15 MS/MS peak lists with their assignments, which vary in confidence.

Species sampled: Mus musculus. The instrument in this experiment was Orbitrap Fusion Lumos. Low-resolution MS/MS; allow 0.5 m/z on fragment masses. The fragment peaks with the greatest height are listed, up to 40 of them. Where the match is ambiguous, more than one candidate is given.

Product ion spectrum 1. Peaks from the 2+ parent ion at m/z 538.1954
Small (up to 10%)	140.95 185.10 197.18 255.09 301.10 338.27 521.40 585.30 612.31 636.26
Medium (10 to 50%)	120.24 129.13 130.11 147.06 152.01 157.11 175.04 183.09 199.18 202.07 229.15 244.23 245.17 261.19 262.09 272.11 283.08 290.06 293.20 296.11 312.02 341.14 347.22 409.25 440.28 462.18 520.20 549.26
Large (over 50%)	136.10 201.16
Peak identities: 175.04 [y2-H3PO4]; 201.16 [a2]; 229.15 [b2]; 290.06 [y3-H3PO4]; 347.22 [y4-H3PO4]; 462.18 [y5-H3PO4]; 549.26 [y6-H3PO4]; 636.26 [y7-H3PO4]
Possible peptides:
- DIISSDGDSS[+79.9663] - 50%
- DIISSDGDS[+79.9663]S - 25%
- DIIS[+79.9663]SDGDSS - 15%
- DIISS[+79.9663]DGDSS - 5%
Too few site-determining ions to place the modification firmly.

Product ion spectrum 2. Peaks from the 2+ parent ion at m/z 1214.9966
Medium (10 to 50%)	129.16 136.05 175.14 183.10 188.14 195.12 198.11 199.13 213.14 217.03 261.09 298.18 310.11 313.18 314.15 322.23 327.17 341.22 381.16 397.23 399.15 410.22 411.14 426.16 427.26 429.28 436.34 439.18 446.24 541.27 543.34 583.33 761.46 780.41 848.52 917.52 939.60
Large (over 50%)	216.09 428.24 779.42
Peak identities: 175.14 [y1]; 188.14 [a2]; 198.11 [b2-H2O]; 199.13 [b2-NH3]; 216.09 [b2]; 322.23 [y2]; 327.17 [b3-H2O]; 428.24 [b4-H2O]; 436.34 [y3]; 446.24 [b4]; 583.33 [y4]; 761.46 [y6-H2O]; 779.42 [y6]; 780.41 [y6 M+1]; 848.52 [y7-H3PO4]
Possible peptides:
- NTETVPS[+79.9663]QNNSGSSS[+79.9663]PVFNFR - 35%
- NTETVPSQNNS[+79.9663]GSSS[+79.9663]PVFNFR - 15%
- NTETVPSQNNSGS[+79.9663]SS[+79.9663]PVFNFR - 10%
- NTETVPSQNNSGSS[+79.9663]S[+79.9663]PVFNFR - 10%
- something else - 30%
Too few site-determining ions to place the modification firmly.

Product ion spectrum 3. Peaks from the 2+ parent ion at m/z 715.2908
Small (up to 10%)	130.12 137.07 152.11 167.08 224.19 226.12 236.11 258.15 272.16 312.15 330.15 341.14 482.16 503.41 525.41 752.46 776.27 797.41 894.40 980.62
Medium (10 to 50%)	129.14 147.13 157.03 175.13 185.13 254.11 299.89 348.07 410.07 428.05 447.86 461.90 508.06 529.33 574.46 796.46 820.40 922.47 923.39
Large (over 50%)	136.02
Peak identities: 157.03 [a2 or y1-H2O]; 167.08 [b2-H2O]; 175.13 [y1]; 185.13 [b2]; 254.11 [b3-H2O]; 272.16 [b3]; 299.89 [y6-H3PO4++]; 341.14 [a4]; 447.86 [y8++]; 482.16 [y9-H3PO4++]; 508.06 [a5]; 529.33 [y5]; 574.46 [y11-H3PO4++]; 796.46 [y8-H3PO4]; 894.40 [y8]
Possible peptides:
- SPSPS[+79.9663]PTS[+79.9663]PGSLR - 50%
- SPS[+79.9663]PSPTS[+79.9663]PGSLR - 40%
- something else - 10%
Too few site-determining ions to place the modification firmly.

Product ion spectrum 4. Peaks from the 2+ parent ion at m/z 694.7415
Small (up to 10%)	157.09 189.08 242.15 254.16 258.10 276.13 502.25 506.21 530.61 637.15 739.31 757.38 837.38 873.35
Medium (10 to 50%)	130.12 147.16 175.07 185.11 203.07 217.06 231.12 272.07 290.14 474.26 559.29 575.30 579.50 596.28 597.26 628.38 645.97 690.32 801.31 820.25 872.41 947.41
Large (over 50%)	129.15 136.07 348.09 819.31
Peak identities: 129.15 [y1-H2O]; 147.16 [y1]; 175.07 [a2]; 185.11 [b2-H2O]; 203.07 [b2]; 258.10 [y2-H2O]; 272.07 [b3-H2O]; 276.13 [y2]; 290.14 [b3]; 502.25 [y4]; 506.21 [a5]; 559.29 [y5]; 628.38 [y6-H3PO4]; 637.15 [y11++]; 645.97 [precursor-H3PO4++]; 757.38 [y7-H3PO4]; 837.38 [y7-H2O]; 872.41 [y8-H3PO4]; 873.35 [y8-H3PO4 M+1]
Possible peptides:
- DSSEDES[+79.9663]GPEEK - 99%
PTMs: phosphorylation on S7
Precursor error: +1.5 ppm

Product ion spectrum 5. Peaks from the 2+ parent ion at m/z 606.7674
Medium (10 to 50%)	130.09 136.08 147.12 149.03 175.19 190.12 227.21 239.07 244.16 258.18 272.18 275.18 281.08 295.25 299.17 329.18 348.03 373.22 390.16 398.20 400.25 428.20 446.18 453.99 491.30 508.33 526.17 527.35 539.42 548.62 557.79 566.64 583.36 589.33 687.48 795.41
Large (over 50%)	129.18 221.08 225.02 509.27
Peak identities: 129.18 [a1]; 147.12 [y1]; 227.21 [b2-NH3]; 244.16 [b2]; 373.22 [y3-NH3]; 390.16 [y3]; 428.20 [b4-H3PO4]; 508.33 [b4-H2O]; 509.27 [b4-NH3]; 526.17 [b4]; 557.79 [precursor-H3PO4++]; 687.48 [y6]
Possible peptides:
- RSS[+79.9663]DPSLNEK - 90%
PTMs: phosphorylation on S3
Precursor error: +1.6 ppm

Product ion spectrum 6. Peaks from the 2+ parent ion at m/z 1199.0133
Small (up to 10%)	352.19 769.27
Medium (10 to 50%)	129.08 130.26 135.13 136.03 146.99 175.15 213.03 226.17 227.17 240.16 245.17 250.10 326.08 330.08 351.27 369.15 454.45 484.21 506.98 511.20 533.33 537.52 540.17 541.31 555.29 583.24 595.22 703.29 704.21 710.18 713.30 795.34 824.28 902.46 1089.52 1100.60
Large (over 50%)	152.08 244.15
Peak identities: nothing assigned
Possible peptides: not identified

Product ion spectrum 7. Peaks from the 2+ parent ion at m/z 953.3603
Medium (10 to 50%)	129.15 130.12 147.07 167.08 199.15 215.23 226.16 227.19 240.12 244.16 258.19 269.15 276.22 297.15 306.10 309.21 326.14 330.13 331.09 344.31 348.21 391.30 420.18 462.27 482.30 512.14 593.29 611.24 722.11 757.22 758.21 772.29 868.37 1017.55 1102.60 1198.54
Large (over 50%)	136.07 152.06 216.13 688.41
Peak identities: 129.15 [b2]; 147.07 [y1]; 199.15 [b3-NH3]; 216.13 [b3]; 258.19 [y2-H2O]; 276.22 [y2]; 326.14 [b4-H2O]; 344.31 [b4]; 391.30 [y3]; 462.27 [y4]; 593.29 [b6-NH3]; 688.41 [y6]; 1198.54 [y11-H3PO4]
Possible peptides:
- GASQVS[+79.9663]PSEQS[+79.9663]PEADEK - 95%
PTMs: phosphorylation on S6 and phosphorylation on S11
Precursor error: -0.9 ppm

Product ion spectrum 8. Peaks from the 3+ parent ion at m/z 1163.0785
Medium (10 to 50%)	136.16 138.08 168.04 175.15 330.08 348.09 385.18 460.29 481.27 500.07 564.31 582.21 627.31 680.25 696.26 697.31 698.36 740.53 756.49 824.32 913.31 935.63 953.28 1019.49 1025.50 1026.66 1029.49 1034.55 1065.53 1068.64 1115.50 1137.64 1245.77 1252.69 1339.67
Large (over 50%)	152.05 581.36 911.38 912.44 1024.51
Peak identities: nothing assigned
Possible peptides: not identified

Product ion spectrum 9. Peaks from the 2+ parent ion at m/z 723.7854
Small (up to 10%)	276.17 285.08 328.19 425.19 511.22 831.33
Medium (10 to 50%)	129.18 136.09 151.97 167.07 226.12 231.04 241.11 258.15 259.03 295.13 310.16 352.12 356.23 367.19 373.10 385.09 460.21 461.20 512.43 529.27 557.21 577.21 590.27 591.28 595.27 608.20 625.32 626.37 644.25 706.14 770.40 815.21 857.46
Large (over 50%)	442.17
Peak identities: nothing assigned
Possible peptides: no confident match

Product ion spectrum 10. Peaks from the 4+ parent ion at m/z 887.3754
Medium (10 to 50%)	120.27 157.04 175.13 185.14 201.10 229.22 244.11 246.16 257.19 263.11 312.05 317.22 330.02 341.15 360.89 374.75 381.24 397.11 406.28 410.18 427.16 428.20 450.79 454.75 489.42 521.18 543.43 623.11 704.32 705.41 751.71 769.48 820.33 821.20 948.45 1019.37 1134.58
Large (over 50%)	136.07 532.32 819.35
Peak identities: nothing assigned
Possible peptides: no confident match

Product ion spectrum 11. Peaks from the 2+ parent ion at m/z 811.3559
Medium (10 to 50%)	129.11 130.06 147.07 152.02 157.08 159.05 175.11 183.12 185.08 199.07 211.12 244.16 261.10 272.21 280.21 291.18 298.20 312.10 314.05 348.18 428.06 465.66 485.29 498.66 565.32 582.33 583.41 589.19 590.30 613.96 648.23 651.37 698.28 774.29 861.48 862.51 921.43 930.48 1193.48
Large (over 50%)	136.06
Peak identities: 129.11 [y1-H2O]; 147.07 [y1]; 183.12 [a2]; 211.12 [b2]; 244.16 [y2-NH3]; 261.10 [y2]; 280.21 [b3-H2O]; 298.20 [b3]; 348.18 [y3]; 485.29 [y4]; 565.32 [b6-H3PO4]; 582.33 [y5]; 583.41 [y5 M+1]; 589.19 [b11-H3PO4++]; 651.37 [y6-H3PO4]; 861.48 [y8-H3PO4]
Possible peptides:
- LPSPTS[+79.9663]PLS[+79.9663]PHSNK - 60%
- LPS[+79.9663]PTSPLS[+79.9663]PHSNK - 25%
- LPSPT[+79.9663]SPLS[+79.9663]PHSNK - 10%
Too few site-determining ions to place the modification firmly.

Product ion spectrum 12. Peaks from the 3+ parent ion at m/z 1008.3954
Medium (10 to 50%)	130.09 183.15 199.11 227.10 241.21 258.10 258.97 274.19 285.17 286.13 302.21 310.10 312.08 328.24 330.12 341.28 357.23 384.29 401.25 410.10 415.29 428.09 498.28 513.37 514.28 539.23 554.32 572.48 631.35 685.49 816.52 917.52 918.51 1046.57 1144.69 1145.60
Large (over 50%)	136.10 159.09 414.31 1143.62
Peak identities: nothing assigned
Possible peptides: unassigned

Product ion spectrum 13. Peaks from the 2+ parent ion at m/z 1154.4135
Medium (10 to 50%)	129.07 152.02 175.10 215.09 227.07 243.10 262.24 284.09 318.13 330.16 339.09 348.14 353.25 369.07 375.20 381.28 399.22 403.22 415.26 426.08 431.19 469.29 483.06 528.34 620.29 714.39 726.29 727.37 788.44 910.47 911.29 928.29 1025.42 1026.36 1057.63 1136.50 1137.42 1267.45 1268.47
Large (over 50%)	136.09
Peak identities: 175.10 [y1]; 215.09 [a2]; 243.10 [b2]; 262.24 [y2]; 381.28 [y3-H2O]; 399.22 [y3]; 415.26 [b4]; 528.34 [y4]; 714.39 [b7-H3PO4]; 726.29 [y6-H3PO4]; 727.37 [y6-H3PO4 M+1]; 928.29 [y8-H3PO4]; 1026.36 [y8]
Possible peptides:
- LEGDS[+79.9663]DDLLEDSDS[+79.9663]EEHSR - 85%
- LEGDS[+79.9663]DDLLEDS[+79.9663]DSEEHSR - 10%
Too few site-determining ions to place the modification firmly.
PTMs: phosphorylation on S5 and phosphorylation on S14
Precursor error: +1.0 ppm

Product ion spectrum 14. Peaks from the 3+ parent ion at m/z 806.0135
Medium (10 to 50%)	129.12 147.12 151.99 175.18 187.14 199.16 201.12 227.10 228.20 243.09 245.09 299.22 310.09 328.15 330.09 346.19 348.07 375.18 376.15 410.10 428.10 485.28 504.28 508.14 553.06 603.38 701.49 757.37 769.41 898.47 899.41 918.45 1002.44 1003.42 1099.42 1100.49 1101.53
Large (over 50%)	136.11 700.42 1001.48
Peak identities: 175.18 [y1]; 227.10 [b2-H2O]; 245.09 [b2]; 328.15 [b3-H2O]; 346.19 [b3]; 375.18 [y3]; 504.28 [y4]; 603.38 [y5]; 700.42 [y6]; 701.49 [y6 M+1]; 769.41 [y7-H3PO4]; 898.47 [y8-H3PO4]; 899.41 [y8-H3PO4 M+1]; 1001.48 [y9-H3PO4]; 1002.44 [y9-H3PO4 M+1]; 1099.42 [y9]; 1100.49 [y10-H3PO4]; 1101.53 [y10-H3PO4 M+1]
Possible peptides:
- EDTLSTGAEENAVCES[+79.9663]PVETVR - 99%
PTMs: phosphorylation on S16
Precursor error: +1.6 ppm

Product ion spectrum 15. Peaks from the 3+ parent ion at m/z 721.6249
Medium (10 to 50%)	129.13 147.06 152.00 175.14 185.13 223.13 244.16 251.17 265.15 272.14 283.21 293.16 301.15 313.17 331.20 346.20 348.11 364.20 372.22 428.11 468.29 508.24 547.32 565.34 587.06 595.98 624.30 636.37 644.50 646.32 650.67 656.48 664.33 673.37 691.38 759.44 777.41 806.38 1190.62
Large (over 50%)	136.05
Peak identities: 136.05 [Imm-Y]; 175.14 [y1]; 244.16 [y2-H3PO4]; 265.15 [a2]; 283.21 [y5-H3PO4++]; 293.16 [b2]; 331.20 [y3-H3PO4]; 346.20 [b3-H2O]; 364.20 [b3]; 468.29 [y4-H3PO4]; 565.34 [y5-H3PO4]; 624.30 [y16+++]; 636.37 [y11-H2O++ or a5]; 646.32 [b5-H2O or y5-NH3]; 664.33 [b5]; 759.44 [b6-H2O]; 777.41 [b6]
Possible peptides:
- EYAYHIPSSLDGS[+79.9663]PHSS[+79.9663]R - 45%
- EYAYHIPSS[+79.9663]LDGSPHSS[+79.9663]R - 15%
- EYAYHIPSSLDGS[+79.9663]PHS[+79.9663]SR - 15%
- EYAYHIPS[+79.9663]SLDGSPHSS[+79.9663]R - 15%
- something else - 10%
Too few site-determining ions to place the modification firmly.